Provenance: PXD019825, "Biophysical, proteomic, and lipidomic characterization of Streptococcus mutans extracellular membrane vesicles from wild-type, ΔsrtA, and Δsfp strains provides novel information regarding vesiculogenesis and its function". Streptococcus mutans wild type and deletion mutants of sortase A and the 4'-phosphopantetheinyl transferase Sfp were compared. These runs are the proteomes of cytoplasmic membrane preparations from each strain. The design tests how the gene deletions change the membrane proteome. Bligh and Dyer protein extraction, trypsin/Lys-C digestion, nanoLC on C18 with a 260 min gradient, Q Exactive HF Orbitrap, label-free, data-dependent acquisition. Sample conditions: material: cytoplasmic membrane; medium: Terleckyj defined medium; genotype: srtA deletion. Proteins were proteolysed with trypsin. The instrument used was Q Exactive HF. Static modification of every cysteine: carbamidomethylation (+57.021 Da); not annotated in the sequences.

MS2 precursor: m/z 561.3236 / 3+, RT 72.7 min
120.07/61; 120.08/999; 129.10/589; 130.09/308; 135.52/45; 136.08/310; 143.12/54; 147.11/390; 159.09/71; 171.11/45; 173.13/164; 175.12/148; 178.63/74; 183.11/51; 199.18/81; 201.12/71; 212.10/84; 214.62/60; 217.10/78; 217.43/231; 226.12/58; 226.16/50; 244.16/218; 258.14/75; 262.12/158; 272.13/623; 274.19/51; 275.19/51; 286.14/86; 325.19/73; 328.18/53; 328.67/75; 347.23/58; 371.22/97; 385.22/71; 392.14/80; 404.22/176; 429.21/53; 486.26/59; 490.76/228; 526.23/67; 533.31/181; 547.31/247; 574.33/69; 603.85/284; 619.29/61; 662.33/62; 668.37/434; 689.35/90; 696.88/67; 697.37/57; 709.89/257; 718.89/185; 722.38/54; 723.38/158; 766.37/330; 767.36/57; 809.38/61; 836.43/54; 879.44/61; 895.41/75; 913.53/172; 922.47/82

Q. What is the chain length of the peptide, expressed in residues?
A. It has 14 residues.

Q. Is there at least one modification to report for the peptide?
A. Yes, the peptide bears deamidation on N3.

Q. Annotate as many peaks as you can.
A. 147.11 y1, 347.23 y3, 913.53 y8, 214.62 b3^2, 272.13 b4^2, 328.67 b5^2, 385.22 b6^2, 490.76 b8^2, 547.31 b9^2, 603.85 b10^2, 668.37 b11^2, 718.89 b12^2, 129.10 y1-H2O, 130.09 y1-NH3, 526.23 b4-NH3, 709.89 b12-H2O^2

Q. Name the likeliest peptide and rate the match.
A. RRN[Deamidated]DLIPNLLETVK - high

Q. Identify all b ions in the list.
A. b3, b4, b5, b6, b8, b9, b10, b11 and b12.

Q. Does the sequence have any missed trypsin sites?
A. No cut occurred after R1 and R2, so the count is 2.

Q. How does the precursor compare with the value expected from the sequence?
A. Computed m/z 561.3247, giving -2.0 ppm error.

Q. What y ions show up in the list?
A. y1, y3 and y8.